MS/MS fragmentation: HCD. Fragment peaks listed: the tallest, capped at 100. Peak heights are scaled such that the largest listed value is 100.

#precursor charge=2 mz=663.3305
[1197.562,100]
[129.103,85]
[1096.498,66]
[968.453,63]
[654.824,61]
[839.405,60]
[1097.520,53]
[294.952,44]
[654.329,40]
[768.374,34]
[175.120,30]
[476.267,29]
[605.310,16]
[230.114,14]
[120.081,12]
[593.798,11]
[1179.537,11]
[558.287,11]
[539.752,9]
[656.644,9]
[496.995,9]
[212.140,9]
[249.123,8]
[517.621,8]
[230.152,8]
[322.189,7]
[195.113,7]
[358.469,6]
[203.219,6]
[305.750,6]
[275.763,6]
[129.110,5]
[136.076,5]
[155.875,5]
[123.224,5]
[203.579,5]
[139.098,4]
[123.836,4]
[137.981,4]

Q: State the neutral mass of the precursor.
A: In daltons, 1324.646, from (m/z − 1.00728) × 2.

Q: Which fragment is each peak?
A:
- y1, 175.120
- y4, 476.267
- y5, 605.310
- y6, 768.374
- y7, 839.405
- y8, 968.453
- y10, 1197.562
- b2, 230.152
- b5, 558.287
- y9-H2O++, 539.752
- b2-H2O, 212.140
- precursor-H2O++, 654.329
- precursor-NH3++, 654.824
- int TQ, 230.114
- Y immonium, 136.076

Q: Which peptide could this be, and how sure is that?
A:
  KTQEAYEMAVR (0.99)

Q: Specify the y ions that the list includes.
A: y1, y4, y5, y6, y7, y8 and y10.